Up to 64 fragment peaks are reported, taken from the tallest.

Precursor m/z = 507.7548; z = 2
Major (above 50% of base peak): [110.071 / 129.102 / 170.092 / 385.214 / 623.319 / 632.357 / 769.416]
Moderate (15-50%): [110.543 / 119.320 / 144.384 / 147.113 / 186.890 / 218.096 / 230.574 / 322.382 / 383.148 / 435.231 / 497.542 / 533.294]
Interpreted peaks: 147.113 -> y1 +K; 533.294 -> y5; 632.357 -> y6 +V; 769.416 -> y7 +H; 385.214 -> y7^2+; 383.148 -> b3 +NMH; 129.102 -> y1-H2O; 218.096 -> a2; 110.071 -> imm H
Assignment: NMHVSEGLK 0.99
Modifications: none
Elemental formula: C42H71N13O14S
Calculated mass: 1013.4964 Da
Precursor error: -1.3 ppm
Share of listed intensity explained: 58%
Bond coverage: 4 of 8
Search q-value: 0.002
Protein match: Ribosome hibernation promoting factor (raiA, A0A4P9CE77)
Location: 9-17
Species: Eubacterium maltosivorans
Neutral mass: 1013.495 Da
Residues whose order the peaks leave open: N1-M2, S5-L8

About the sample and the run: organism=Eubacterium maltosivorans. Conditions of this sample: material: cells; medium: basal medium with 2.5 g/L peptone and 2.5 g/L yeast extract; treatment: carnitine; dose: 20 mM; time: late exponential phase. Cleavage enzyme: trypsin. MS/MS on Orbitrap Exploris 480, fragmentation by HCD.